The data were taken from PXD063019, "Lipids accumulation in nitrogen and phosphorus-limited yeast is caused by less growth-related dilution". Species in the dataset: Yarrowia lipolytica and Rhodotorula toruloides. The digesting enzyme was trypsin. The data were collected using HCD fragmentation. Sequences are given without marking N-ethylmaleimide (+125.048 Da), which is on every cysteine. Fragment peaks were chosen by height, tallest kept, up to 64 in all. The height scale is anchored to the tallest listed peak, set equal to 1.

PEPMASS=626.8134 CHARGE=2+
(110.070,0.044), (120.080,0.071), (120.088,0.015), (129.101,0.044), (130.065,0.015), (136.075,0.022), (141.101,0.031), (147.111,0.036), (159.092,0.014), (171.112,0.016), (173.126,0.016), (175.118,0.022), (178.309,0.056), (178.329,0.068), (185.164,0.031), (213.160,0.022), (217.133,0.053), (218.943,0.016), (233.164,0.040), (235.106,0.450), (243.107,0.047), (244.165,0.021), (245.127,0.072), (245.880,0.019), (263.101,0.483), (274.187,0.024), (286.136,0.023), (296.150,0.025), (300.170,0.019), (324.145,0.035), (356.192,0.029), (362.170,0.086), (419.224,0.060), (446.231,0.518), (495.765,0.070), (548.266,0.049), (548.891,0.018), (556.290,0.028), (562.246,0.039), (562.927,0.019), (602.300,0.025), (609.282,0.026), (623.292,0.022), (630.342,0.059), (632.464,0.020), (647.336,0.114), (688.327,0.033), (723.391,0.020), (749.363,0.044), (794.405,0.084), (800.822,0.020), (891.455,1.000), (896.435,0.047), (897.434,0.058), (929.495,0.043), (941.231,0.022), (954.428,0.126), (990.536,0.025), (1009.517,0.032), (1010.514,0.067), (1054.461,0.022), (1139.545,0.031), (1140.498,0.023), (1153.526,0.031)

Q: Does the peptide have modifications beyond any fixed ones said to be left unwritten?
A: None.

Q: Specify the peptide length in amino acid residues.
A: It contains 11 residues.

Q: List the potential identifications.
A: DFVPFVESQGK [firm, 99%]

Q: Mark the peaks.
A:
* 147.111 = y1
* 419.224 = y4
* 548.266 = y5
* 647.336 = y6
* 794.405 = y7
* 891.455 = y8
* 446.231 = y8++
* 495.765 = y9++
* 263.101 = b2
* 362.170 = b3
* 129.101 = y1-H2O
* 235.106 = a2
* 217.133 = int. PF-CO
* 245.127 = int. PF
* 688.327 = int. PFVESQ
* 120.080 = imm. F

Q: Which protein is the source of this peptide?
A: RHTO0S06e06766g1_1 (RHTO0S_06e06766g, A0A061AVZ5, Rhodotorula toruloides), residues 210 to 220 (not unique: other genes encoding it, 2).

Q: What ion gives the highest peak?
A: That peak, m/z 891.455, is y8: the last 8 residues (PFVESQGK), charge 1+.

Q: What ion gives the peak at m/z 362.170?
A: m/z 362.170 is assigned as b3, that is, the first 3 residues (DFV), charge 1+.